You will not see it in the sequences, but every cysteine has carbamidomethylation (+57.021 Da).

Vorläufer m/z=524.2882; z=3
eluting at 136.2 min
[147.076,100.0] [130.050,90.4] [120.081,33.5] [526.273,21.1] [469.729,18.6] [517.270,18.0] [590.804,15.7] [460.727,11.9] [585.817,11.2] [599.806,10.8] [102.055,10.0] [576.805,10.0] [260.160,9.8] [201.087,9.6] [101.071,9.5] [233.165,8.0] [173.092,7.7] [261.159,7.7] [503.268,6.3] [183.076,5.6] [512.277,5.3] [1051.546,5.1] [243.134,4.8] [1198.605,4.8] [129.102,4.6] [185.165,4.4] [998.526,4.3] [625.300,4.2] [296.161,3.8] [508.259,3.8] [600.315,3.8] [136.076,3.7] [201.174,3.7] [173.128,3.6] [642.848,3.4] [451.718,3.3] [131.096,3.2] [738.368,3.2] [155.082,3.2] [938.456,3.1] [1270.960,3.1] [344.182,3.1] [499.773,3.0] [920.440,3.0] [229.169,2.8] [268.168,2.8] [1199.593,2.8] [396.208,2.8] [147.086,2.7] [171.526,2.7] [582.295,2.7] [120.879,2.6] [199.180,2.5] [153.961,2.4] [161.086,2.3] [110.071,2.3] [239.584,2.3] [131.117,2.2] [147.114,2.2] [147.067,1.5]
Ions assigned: y1 147.076; y2 260.160; b2 201.087; b8 938.456; b8 2+ 469.729; b9 1051.546; b9 2+ 526.273; b10 1198.605; b10 2+ 599.806; y1-NH3 130.050; y2-NH3 243.134; b2-H2O 183.076; b3-H2O 296.161; b7-H2O 2+ 396.208; b8-H2O 920.440; b8-H2O 2+ 460.727; b9-H2O 2+ 517.270; b10-H2O 2+ 590.804; a1 102.055; a2 173.092; internal LF-CO 233.165; internal LF 261.159; internal TEL 344.182; imm(Q) 101.071; imm(H) 110.071; imm(F) 120.081
First choice: EAIKEHTELFLLQ (prob. 99%)
Mods: none | Elemental formula: C72H115N17O22 | Explained intensity: 77% | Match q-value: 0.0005 | Protein: ATP synthase subunit alpha, chloroplastic (atpA, Q6YXK3) | Location: 492-504 | Organism: Physcomitrium patens | Precursor neutral mass: 1569.843 Da | Specificity: one end was not made by the enzyme | Residues whose order the peaks leave open: E1-A2, I3-E8

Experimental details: Origin (species): Physcomitrium patens. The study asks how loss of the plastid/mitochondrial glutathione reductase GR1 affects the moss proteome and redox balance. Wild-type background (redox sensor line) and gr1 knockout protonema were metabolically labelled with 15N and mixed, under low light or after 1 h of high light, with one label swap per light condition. Experimental condition: material: protonema; treatment: high light; time: 1 h; mixed genotypes: wild type background (plastid roGFP2 sensor line) and gr1 knockout. The digestion used trypsin. Fragmentation was carried out by HCD, with Q Exactive as the instrument.